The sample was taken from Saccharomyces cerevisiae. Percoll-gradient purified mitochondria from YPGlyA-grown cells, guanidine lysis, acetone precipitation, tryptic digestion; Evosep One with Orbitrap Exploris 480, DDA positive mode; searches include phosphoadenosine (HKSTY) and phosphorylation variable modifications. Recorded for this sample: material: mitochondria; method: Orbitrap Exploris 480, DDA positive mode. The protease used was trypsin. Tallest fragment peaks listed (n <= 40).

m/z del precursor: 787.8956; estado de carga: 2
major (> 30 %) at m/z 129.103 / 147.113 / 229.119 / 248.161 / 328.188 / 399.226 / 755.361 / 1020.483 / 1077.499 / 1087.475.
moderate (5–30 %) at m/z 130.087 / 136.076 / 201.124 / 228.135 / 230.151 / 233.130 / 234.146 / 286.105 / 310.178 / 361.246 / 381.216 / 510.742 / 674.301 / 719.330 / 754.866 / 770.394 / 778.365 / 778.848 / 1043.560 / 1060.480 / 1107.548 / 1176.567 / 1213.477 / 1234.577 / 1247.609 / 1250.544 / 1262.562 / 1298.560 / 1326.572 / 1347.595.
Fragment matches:
m/z 147.11: y1 +K
m/z 234.15: y2 +S
m/z 201.12: b2 +VT
m/z 399.23: b4 +PT
m/z 129.10: y1-H2O
m/z 130.09: y1-NH3
m/z 381.22: b4-H2O
Match: VTPTEEKEQEAVSK
How sure: 90%
Molecular formula: C66H111N17O27
Calculated monoisotopic mass: 1573.7835 Da
Mass error: -4.4 ppm
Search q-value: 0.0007
Protein match: Actin-related protein 4 (ARP4, P80428)
Residues: 337-350
Protein's organism: Saccharomyces cerevisiae
Stretches of unproven order: V1-T2, P3-T4, E5-V12